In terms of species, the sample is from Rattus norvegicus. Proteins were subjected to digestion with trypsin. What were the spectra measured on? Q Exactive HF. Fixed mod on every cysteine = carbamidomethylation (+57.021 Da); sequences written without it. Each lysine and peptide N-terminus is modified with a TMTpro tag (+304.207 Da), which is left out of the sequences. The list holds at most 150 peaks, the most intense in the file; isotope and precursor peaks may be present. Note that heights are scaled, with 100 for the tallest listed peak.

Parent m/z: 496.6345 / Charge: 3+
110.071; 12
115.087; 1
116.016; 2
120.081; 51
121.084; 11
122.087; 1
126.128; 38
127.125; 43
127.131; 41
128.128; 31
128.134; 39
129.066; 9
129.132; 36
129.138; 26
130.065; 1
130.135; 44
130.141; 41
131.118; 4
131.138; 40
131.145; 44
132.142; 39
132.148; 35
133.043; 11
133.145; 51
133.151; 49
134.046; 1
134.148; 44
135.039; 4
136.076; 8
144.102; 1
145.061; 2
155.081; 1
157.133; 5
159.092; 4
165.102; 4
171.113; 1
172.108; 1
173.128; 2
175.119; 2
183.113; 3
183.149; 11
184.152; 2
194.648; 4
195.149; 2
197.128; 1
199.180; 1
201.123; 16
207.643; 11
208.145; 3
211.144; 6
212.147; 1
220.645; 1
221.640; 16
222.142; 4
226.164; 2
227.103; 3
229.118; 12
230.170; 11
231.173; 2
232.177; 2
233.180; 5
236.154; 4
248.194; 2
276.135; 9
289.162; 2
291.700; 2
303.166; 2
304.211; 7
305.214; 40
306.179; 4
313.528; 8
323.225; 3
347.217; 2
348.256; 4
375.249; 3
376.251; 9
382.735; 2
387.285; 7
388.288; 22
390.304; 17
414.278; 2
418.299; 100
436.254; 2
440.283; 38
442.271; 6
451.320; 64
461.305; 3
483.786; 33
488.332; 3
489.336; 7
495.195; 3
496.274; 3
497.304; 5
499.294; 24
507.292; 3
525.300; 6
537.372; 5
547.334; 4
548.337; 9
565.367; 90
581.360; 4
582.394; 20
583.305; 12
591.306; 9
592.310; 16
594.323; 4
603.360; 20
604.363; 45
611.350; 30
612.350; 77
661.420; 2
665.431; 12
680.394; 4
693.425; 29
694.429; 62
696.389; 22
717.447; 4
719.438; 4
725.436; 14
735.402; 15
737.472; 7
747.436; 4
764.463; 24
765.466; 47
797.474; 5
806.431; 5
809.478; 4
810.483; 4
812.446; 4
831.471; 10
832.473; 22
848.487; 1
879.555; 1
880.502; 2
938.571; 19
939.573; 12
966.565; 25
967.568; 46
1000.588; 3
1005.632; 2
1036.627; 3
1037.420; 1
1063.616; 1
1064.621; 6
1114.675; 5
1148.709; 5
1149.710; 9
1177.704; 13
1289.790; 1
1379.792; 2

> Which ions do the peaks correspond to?
451.320 is y1, 226.164 is y1²⁺, 611.350 is y2, 306.179 is y2²⁺, 418.299 is b1, 565.367 is b2, 693.425 is b3, 764.463 is b4, 594.323 is y2-NH3, 747.436 is b4-NH3, 390.304 is a1, 537.372 is a2, 665.431 is a3, 120.081 is imm. F, 133.043 is imm. C(cam), 305.214 is cleaved tag, 126.128 is tag reporter, 127.125 is tag reporter, 127.131 is tag reporter, 128.128 is tag reporter, 128.134 is tag reporter, 129.132 is tag reporter, 129.138 is tag reporter, 130.135 is tag reporter, 130.141 is tag reporter, 131.138 is tag reporter, 131.145 is tag reporter, 132.142 is tag reporter, 132.148 is tag reporter, 133.145 is tag reporter, 133.151 is tag reporter, 134.148 is tag reporter, 121.084 is imm. F iso1, 122.087 is imm. F iso2, 134.046 is imm. C(cam) iso1

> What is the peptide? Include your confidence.
* IFQALCK (99%)

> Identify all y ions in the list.
y1 and y2.

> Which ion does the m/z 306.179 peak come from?
m/z 306.179 is due to y2²⁺, that is, the last 2 residues (CK), charge 2+.

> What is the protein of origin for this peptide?
Solute carrier family 12 member 2 (Slc12a2, E9PTX9), residues 616 to 622 (other genes whose proteins hold it: 2).